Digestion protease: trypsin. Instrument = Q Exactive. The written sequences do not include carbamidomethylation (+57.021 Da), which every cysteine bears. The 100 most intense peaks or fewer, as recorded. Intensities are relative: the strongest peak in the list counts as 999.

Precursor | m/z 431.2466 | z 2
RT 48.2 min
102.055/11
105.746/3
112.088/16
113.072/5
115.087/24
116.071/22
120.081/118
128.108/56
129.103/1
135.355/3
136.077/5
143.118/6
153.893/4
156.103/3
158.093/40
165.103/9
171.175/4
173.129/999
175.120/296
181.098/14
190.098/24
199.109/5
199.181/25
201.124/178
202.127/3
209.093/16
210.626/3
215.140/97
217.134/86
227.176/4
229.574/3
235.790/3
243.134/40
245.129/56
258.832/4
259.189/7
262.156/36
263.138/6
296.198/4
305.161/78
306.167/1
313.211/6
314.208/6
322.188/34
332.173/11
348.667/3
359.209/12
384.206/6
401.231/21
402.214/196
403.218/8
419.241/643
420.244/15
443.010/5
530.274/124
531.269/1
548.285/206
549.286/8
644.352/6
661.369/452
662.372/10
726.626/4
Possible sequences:
* SLIEPFR (99%)
Calculated mass: 860.4756 Da
Residues whose order the peaks leave open: S1-L2
Peaks accounted for:
mz,ion
102.06,imm E
112.09,imm R-NH3
120.08,imm F
158.09,y(1)-NH3+
173.13,a(2)+
175.12,y(1)+
199.18,int(LI-CO)
201.12,b(2)+
202.13,b(2)+ M+1
215.14,int(IE-CO)
217.13,int(PF-CO)
227.18,int(LI)
243.13,int(IE)
245.13,int(PF)
296.20,b(3)-H2O+
305.16,y(2)-NH3+
306.17,y(2)-NH3+ M+1
314.21,b(3)+
322.19,y(2)+
401.23,y(3)-H2O+
402.21,y(3)-NH3+
403.22,y(3)-NH3+ M+1
419.24,y(3)+
420.24,y(3)+ M+1
530.27,y(4)-H2O+
548.29,y(4)+
549.29,y(4)+ M+1
661.37,y(5)+
662.37,y(5)+ M+1